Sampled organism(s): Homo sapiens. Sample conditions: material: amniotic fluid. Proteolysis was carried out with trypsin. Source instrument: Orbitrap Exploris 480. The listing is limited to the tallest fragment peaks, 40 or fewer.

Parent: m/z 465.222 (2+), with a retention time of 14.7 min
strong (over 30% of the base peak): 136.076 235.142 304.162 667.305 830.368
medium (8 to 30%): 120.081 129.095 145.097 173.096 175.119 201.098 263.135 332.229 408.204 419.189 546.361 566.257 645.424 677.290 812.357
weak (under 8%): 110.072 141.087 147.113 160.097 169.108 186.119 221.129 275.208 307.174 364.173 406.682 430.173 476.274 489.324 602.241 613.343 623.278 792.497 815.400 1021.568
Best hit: VYTFDER [high]
Modifications: none; Molecular formula: C42H60N10O14; Explained intensity: 64%; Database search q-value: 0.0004; Order not fixed by the main ion series: none
Identified fragments: imm(F) = 120.08, imm(Y) = 136.08, y1 = 175.12, a2 = 235.14, y2 = 304.16, y6-H2O++ = 406.68, y3 = 419.19, y4 = 566.26, y5 = 667.31, y6-H2O = 812.36, y6 = 830.37